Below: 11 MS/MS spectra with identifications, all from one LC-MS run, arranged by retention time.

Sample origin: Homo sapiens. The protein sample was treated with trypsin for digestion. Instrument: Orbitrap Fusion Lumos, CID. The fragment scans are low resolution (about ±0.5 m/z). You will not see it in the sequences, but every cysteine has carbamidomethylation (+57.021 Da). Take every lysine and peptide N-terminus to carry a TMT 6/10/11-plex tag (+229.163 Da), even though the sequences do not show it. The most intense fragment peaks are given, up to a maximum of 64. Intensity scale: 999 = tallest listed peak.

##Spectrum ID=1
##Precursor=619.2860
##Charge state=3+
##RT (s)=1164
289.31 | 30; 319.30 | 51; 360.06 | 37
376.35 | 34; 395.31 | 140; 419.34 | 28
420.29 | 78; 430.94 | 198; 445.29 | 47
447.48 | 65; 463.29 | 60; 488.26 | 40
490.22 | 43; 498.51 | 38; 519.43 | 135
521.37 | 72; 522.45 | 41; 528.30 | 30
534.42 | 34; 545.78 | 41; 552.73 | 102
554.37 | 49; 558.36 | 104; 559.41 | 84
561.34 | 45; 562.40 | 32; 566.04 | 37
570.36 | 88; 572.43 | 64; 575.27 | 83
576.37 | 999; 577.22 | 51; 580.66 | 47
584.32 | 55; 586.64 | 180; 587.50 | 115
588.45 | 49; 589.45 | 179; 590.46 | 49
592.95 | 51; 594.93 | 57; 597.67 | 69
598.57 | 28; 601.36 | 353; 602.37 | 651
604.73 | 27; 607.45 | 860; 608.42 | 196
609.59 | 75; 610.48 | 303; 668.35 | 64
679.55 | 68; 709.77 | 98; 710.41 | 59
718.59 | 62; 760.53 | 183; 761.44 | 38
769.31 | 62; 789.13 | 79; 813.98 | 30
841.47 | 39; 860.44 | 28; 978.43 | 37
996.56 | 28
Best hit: GDTSQAADDSASTTGSR
Conf.: probable
Bond coverage: 8 of 16
Precursor neutral mass: 1854.836 Da
Peak annotations: b7^2+ = 430.94; y6 = 608.42; b14-H2O^2+ = 760.53; b10^2+ = 589.45; b6^2+ = 395.31; y4 = 420.29; y6 isotope = 609.59; y5 = 521.37; y7 = 679.55; y3 = 319.30; b16^2+ = 841.47; y11^2+ = 534.42; b7 = 860.44; y10 = 996.56

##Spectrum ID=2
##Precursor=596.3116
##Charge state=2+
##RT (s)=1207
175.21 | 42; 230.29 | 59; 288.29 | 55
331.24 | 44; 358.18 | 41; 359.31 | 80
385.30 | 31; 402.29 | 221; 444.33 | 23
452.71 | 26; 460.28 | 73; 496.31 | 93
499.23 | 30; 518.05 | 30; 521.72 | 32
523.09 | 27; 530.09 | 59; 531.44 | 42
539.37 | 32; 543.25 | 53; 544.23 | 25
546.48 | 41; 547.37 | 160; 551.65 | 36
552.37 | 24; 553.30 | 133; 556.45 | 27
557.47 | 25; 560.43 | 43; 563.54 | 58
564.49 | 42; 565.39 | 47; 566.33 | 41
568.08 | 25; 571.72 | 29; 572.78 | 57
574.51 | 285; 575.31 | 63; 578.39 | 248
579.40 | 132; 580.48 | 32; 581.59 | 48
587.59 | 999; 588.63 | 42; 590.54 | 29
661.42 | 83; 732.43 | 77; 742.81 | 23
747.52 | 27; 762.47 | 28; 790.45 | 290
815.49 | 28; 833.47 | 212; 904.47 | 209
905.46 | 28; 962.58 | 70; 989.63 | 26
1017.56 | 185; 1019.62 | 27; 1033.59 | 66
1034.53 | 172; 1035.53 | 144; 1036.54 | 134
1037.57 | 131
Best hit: ETSNENLR
Conf.: secure
Bond coverage: 7 of 7
Precursor neutral mass: 1190.609 Da
Peak annotations: parent-H2O^2+ = 587.59; b5 = 790.45; y3 = 402.29; y7 = 833.47; b6 = 904.47; b7 = 1017.56; b3 = 547.37; b4 = 661.42; b1 = 359.31; y6 = 732.43; b2 = 460.28; y2 = 288.29; a1 = 331.24; y1 = 175.21; y4 = 531.44; y3-NH3 = 385.30; y7-H2O = 815.49; b6 isotope = 905.46; a5 = 762.47

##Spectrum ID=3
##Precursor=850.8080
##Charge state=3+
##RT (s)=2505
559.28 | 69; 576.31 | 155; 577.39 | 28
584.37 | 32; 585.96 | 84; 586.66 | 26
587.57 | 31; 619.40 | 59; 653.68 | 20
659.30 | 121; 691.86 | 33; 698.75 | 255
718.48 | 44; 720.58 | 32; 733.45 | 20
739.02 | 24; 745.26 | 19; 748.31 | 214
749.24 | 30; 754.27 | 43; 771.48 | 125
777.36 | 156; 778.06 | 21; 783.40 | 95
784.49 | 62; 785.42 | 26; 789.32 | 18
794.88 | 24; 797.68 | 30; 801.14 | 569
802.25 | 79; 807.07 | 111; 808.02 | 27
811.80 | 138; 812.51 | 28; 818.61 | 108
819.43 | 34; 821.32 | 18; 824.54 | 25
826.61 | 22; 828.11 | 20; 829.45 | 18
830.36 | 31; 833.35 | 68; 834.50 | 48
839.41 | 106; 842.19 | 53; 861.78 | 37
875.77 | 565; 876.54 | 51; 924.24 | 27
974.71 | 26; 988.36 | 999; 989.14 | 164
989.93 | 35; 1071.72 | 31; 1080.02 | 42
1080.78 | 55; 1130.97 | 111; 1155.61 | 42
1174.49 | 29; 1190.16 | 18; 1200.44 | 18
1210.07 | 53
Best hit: KPKEPQPEQPQPSTSAN
Conf.: secure
Bond coverage: 9 of 16
Precursor neutral mass: 2549.402 Da
Peak annotations: b11^2+ = 988.36; y8 or b16-H2O^3+ = 801.14; b9^2+ = 875.77; b6^2+ = 698.75; y6 = 576.31; b8^2+ = 811.80; b11^3+ = 659.30; b14^2+ = 1130.97; b16^3+ = 807.07; b15^3+ or y8-H2O = 783.40; b4^2+ = 585.96; y11 = 1155.61; b1 = 587.57; y6 isotope = 577.39; b10^2+ = 924.24

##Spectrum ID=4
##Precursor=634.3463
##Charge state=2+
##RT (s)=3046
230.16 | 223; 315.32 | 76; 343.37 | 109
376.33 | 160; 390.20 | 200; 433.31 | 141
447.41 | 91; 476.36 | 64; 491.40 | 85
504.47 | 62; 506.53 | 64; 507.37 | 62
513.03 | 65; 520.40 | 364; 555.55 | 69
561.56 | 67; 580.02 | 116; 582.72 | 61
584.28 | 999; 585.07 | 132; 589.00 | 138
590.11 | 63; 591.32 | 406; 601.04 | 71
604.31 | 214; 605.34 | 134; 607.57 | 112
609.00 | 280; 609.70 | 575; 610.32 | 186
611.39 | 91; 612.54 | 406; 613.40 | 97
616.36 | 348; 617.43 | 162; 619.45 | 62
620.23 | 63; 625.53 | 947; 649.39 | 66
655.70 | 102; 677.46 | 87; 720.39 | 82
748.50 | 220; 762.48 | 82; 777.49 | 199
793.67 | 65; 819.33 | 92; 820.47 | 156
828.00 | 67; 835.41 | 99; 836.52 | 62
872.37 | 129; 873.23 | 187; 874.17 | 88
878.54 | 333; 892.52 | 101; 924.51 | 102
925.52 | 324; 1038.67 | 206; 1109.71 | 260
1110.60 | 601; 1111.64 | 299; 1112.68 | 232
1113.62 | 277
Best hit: CTWASGK
Conf.: secure
Bond coverage: 6 of 6
Precursor neutral mass: 1266.678 Da
Peak annotations: parent-H2O^2+ = 625.53; y4 = 591.32; y3 = 520.40; y6 = 878.54; b4 = 748.50; b1 = 390.20; y5 = 777.49; y1 = 376.33; y2 = 433.31; b6 = 892.52; b5 = 835.41; b3 = 677.46; b2 = 491.40; a4 = 720.39; a3 = 649.39; b5 isotope = 836.52

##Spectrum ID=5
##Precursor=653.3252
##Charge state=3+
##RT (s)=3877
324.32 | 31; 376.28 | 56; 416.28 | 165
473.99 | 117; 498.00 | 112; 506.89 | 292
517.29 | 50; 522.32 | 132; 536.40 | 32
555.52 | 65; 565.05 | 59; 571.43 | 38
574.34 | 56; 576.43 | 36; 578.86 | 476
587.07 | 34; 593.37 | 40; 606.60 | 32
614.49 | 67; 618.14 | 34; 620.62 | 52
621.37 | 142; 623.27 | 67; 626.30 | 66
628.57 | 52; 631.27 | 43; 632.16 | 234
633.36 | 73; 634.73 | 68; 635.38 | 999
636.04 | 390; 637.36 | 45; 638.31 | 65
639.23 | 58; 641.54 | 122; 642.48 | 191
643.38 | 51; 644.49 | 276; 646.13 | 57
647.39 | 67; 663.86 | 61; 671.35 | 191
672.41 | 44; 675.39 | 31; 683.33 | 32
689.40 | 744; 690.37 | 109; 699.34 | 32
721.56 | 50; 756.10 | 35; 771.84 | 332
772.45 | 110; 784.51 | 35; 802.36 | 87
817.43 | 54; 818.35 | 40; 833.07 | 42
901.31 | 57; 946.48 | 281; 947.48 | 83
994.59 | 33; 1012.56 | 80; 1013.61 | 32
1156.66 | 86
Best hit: NESEQEPLLGDTPGSR
Conf.: probable
Bond coverage: 7 of 15
Precursor neutral mass: 1956.954 Da
Peak annotations: y12^2+ or b9^2+ = 635.38; y7 or b4 = 689.40; b8^2+ = 578.86; b12^2+ = 771.84; y10^2+ = 506.89; b6 = 946.48; b4-H2O or y7-H2O = 671.35; y4 = 416.28; b7^2+ = 522.32; b6^2+ = 473.99; y10-H2O^2+ = 498.00; y8 = 802.36; b8 = 1156.66; b6 isotope = 947.48; y10 = 1012.56; b10^2+ = 663.86; b5 = 817.43; y5 = 517.29; b11^2+ = 721.56; y11^2+ = 571.43; y10-H2O = 994.59; y10 isotope = 1013.61

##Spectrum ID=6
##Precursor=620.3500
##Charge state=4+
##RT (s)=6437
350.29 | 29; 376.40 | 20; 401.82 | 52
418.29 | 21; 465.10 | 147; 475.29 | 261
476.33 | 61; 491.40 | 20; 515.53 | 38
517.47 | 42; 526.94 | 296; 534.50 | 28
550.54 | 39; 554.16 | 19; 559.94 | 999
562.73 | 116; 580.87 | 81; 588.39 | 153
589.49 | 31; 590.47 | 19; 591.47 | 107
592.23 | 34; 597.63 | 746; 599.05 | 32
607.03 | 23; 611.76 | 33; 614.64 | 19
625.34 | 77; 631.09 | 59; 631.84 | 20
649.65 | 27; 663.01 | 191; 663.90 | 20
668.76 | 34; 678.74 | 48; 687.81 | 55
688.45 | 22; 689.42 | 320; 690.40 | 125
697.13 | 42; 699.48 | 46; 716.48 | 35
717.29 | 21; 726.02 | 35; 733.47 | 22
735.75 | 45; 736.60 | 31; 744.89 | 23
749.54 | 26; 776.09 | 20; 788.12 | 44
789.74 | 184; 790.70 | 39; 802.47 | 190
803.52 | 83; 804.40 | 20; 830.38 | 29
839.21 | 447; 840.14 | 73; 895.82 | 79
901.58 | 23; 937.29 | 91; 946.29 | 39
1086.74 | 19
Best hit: MLNVTLQGPTLNGTFAQSK
Conf.: probable
Bond coverage: 6 of 18
Precursor neutral mass: 2477.371 Da
Peak annotations: y9^2+ = 597.63; y13^2+ = 789.74; b3 = 588.39; y3 = 591.47; y16-H2O^2+ = 937.29; y11^2+ = 697.13; y16^2+ = 946.29; b3 isotope = 589.49; b6 = 901.58; y1 = 376.40; b8 = 1086.74

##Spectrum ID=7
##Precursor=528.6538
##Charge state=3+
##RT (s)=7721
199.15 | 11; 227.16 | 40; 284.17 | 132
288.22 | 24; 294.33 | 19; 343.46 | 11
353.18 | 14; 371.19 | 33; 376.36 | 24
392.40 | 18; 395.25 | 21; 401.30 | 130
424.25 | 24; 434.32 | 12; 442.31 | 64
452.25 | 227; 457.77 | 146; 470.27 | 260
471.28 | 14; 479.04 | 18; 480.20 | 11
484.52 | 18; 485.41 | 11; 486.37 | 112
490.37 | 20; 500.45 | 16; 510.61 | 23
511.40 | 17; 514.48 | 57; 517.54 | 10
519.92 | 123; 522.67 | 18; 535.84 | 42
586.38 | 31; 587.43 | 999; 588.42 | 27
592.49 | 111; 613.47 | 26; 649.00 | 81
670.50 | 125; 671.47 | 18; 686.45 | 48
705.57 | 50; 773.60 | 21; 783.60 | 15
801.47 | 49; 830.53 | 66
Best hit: MGPSGAALGVLILR
Conf.: probable
Bond coverage: 7 of 13
Precursor neutral mass: 1582.940 Da
Peak annotations: b8^2+ = 457.77; y3 = 401.30; y6 = 670.50; b9^2+ = 486.37; b11^2+ = 592.49; b12^2+ = 649.00; y4 = 514.48; b13^2+ = 705.57; b7 = 801.47; y5 = 613.47; y2 = 288.22; y6 isotope = 671.47; y7 = 783.60

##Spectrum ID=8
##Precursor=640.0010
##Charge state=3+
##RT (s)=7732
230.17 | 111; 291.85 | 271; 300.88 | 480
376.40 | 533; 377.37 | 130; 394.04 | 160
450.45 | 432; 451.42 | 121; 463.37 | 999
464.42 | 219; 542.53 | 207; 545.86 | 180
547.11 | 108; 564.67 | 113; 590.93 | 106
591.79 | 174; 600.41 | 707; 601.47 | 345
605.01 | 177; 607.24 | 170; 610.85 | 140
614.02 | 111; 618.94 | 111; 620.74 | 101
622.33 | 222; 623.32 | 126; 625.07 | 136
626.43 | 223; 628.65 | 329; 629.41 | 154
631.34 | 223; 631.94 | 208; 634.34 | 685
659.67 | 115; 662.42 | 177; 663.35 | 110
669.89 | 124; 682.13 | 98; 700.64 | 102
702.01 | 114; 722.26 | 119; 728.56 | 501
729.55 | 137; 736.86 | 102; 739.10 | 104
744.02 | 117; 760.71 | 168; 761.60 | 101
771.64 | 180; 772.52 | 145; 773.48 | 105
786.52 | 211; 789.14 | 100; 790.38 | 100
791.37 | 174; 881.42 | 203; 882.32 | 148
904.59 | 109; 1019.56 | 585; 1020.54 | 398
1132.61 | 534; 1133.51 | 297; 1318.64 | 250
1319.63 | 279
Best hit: MWDELDLWHSK
Conf.: secure
Bond coverage: 8 of 10
Precursor neutral mass: 1916.981 Da
Peak annotations: y2 = 463.37; y3 = 600.41; b6 = 1019.56; b7 = 1132.61; y1 = 376.40; b9^2+ = 728.56; y5^3+ or y3^2+ = 300.88; y5^2+ = 450.45; b6 isotope = 1020.54; y3 isotope = 601.47; y8^2+ = 628.65; b7 isotope = 1133.51; b8 = 1318.64; y2 isotope = 464.42; y4 = 786.52; b3 = 662.42; b4 = 791.37; y1 isotope = 377.37; y7^2+ = 564.67; b5 = 904.59

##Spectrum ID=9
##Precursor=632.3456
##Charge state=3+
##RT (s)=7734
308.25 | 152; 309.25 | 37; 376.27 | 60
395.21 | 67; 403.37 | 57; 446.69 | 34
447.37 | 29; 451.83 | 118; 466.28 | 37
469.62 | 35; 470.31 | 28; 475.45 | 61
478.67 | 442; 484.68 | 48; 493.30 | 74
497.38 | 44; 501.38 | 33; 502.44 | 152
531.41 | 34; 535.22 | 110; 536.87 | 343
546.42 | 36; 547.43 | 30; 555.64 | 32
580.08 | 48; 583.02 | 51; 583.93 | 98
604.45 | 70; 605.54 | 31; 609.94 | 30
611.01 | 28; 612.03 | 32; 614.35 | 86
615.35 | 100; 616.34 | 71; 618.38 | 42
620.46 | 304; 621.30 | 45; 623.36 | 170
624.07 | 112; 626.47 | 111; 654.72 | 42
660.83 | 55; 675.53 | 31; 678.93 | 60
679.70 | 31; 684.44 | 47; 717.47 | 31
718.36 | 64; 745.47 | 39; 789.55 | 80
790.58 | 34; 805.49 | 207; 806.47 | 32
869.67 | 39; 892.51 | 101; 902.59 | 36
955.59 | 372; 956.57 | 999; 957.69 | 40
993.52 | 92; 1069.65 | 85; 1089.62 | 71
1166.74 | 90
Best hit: NFLNALTSPIEYQR
Conf.: probable
Bond coverage: 6 of 13
Precursor neutral mass: 1894.015 Da
Peak annotations: b8-H2O^2+ = 536.87; y6 = 805.49; b7^2+ = 502.44; b6^2+ = 451.83; parent-H2O^3+ = 626.47; y7 = 892.51; y8 = 993.52; b5 = 789.55; y9-NH3 = 1089.62; b3 = 604.45; y8^2+ = 497.38; y3 = 466.28; b6 = 902.59; y7^2+ = 446.69; b5 isotope = 790.58; y6 isotope = 806.47; b3 isotope = 605.54

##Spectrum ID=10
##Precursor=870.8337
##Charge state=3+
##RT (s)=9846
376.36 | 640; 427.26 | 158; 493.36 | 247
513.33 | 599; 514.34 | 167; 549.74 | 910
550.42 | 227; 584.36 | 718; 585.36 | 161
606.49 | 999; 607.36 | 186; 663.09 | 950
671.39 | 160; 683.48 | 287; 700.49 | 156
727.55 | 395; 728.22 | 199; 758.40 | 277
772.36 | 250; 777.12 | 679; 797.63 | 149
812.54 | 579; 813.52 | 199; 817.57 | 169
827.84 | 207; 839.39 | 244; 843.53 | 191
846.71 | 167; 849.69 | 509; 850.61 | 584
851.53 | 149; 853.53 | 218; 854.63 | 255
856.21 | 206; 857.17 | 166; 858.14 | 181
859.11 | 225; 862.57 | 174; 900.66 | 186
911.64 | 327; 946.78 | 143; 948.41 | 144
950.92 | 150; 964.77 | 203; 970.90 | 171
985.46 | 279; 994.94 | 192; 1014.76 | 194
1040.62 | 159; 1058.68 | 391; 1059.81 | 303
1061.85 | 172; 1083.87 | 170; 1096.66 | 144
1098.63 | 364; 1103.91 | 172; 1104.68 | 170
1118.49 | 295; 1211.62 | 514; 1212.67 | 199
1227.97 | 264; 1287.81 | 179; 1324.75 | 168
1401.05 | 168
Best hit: NTPETVNLIIEVFVEVAHK
Conf.: secure
Bond coverage: 15 of 18
Precursor neutral mass: 2609.479 Da
Peak annotations: b9^2+ = 606.49; b10^2+ = 663.09; y3 = 584.36; b12^2+ = 777.12; y1 = 376.36; y2 = 513.33; b13^2+ = 850.61; y5 = 812.54; b9 = 1211.62; b11^2+ = 727.55; y7 = 1058.68; b8 = 1098.63; y6 = 911.64; y7 isotope = 1059.81; b18^2+ = 1118.49; y4 = 683.48; b7 = 985.46; b5 = 772.36; b6-H2O = 853.53; b15^2+ = 964.77; b9 isotope = 1212.67; a6 = 843.53; y15^2+ = 970.90; y17^2+ = 1083.87; b10 = 1324.75; y3 isotope = 585.36; b4 = 671.39; y7-H2O or b17-H2O^2+ = 1040.62; b2-H2O = 427.26; y10^2+ = 700.49

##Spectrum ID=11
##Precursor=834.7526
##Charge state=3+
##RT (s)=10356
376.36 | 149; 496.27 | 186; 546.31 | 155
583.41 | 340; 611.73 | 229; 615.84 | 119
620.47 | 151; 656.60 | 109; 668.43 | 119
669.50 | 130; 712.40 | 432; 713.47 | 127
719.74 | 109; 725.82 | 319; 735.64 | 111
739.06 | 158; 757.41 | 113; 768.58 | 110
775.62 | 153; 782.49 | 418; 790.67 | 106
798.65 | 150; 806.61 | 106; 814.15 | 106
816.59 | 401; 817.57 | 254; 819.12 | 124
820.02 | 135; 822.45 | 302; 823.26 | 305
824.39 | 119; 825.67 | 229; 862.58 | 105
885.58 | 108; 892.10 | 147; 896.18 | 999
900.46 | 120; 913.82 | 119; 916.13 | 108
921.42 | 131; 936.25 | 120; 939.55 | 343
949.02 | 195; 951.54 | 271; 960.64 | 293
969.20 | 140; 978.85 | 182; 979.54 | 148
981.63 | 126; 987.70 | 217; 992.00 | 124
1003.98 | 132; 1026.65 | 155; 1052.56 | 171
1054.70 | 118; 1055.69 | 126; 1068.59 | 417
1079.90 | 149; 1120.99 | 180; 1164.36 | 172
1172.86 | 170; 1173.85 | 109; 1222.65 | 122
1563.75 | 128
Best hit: SSMGMDISAIDLINIESFSSR
Conf.: probable
Bond coverage: 9 of 20
Precursor neutral mass: 2501.236 Da
Peak annotations: b15^2+ = 896.18; y6 = 712.40; b13^2+ = 782.49; b18-H2O^2+ = 1068.59; y8 = 939.55; y5 = 583.41; b12^2+ = 725.82; b16^2+ = 960.64; b7 = 951.54; y4 = 496.27; b19^2+ = 1120.99; y9 = 1052.56; a2 = 376.36; b17^2+ = 1003.98; b11^2+ = 669.50; b13 = 1563.75; y6 isotope = 713.47; b10 = 1222.65